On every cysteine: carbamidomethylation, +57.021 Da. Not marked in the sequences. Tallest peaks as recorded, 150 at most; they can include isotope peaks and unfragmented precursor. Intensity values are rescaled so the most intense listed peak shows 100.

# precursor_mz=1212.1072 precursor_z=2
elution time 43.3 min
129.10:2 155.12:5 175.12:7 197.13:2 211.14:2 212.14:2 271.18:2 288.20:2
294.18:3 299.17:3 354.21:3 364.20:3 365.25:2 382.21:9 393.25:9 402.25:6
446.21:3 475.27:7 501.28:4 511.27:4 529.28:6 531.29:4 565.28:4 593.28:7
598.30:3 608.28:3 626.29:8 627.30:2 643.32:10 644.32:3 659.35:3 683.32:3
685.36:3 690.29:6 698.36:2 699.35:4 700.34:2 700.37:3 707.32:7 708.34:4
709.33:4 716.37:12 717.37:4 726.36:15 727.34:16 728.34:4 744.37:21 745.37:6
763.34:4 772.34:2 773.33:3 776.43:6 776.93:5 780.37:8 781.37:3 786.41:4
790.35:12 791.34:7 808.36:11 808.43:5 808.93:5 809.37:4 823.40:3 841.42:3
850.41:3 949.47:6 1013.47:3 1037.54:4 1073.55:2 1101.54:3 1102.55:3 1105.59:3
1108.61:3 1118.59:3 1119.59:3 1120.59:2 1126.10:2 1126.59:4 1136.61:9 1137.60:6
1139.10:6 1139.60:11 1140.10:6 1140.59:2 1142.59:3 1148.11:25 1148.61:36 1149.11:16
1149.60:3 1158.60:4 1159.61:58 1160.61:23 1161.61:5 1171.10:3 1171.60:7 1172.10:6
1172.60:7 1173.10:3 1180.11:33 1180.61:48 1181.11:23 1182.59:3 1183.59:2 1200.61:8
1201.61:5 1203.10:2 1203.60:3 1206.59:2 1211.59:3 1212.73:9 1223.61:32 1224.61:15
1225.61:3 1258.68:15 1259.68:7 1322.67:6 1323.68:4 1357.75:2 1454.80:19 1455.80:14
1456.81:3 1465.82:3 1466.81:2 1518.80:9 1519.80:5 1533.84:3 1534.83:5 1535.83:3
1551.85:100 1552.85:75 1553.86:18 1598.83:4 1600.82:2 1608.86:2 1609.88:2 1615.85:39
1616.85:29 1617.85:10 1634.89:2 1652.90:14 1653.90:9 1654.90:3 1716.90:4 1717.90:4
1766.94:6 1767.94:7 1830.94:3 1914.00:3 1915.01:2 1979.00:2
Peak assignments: y1 +R at 175.12, y2 +L at 288.20, y3 +N at 402.25, y4 +E at 531.29, y7 +TAM[+15.9949] at 850.41, y8 +Y at 1013.47, y10 +PI at 1223.61, y11 +V at 1322.67, y13 +PV at 1518.80, y14 +P at 1615.85, y14 2+ at 808.43, y15 +T at 1716.90, y16 +N at 1830.94, b4 at 446.21, b5 +F at 593.28, b6 +N at 707.32, b7 +T at 808.36, b10 +PPV at 1101.54, b11 +V at 1200.61, y2-NH3 at 271.18, y6-CH4SO at 685.36, y7-CH4SO at 786.41, y8-CH4SO at 949.47, y10-CH4SO at 1159.61, y10-NH3 at 1206.59, y11-CH4SO at 1258.68, y12-CH4SO at 1357.75, y13-CH4SO at 1454.80, y14-CH4SO at 1551.85, y14-NH3 at 1598.83, y14-CH4SO 2+ at 776.43, y15-CH4SO at 1652.90, y16-CH4SO at 1766.94, y17-CH4SO at 1914.00, b6-NH3 at 690.29, b7-H2O at 790.35, b7-NH3 at 791.34, b11-H2O at 1182.59, a5 at 565.28, a7 at 780.37, a10 at 1073.55, parent-CH4SO 2+ at 1180.11, parent-H2O 2+ at 1203.10, int PPV at 294.18, int PPVV at 393.25, y14-CH4SO 2+ iso1 at 776.93, a7 iso1 at 781.37, y14 2+ iso1 at 808.93, b7 iso1 at 809.37, b10 iso1 at 1102.55, y10-CH4SO iso1 at 1160.61, y10-CH4SO iso2 at 1161.61, parent-CH4SO 2+ iso1 at 1180.61, parent-CH4SO 2+ iso2 at 1181.11, b11-H2O iso1 at 1183.59, b11 iso1 at 1201.61, parent-H2O 2+ iso1 at 1203.60, y10 iso1 at 1224.61, y10 iso2 at 1225.61, y11-CH4SO iso1 at 1259.68, y11 iso1 at 1323.68, y13-CH4SO iso1 at 1455.80, y13-CH4SO iso2 at 1456.81, y13 iso1 at 1519.80, y14-CH4SO iso1 at 1552.85, y14-CH4SO iso2 at 1553.86, y14 iso1 at 1616.85, y14 iso2 at 1617.85, y15-CH4SO iso1 at 1653.90, y15-CH4SO iso2 at 1654.90, y15 iso1 at 1717.90, y16-CH4SO iso1 at 1767.94, y17-CH4SO iso1 at 1915.01
Top hit: K[+42.0106]GSMFNTPPVVPIYTAM[+15.9949]ENLR (0.20); alternatively [+42.0106]-KGSMFNTPPVVPIYTAM[+15.9949]ENLR (0.10)
The site of the modification is ambiguous.
Precursor neutral mass: 2422.200 Da

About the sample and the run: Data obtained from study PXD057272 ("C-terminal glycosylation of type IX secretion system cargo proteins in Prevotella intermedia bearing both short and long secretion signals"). The sample derives from Prevotella intermedia ATCC 25611 = DSM 20706. Recorded for this sample: strain: ATCC 25611; medium: brain-heart infusion and tryptic soy broth with hemin, vitamin K and cysteine; time: 24 h growth. Proteolysis: trypsin. For these measurements the instrument was Orbitrap Fusion Lumos.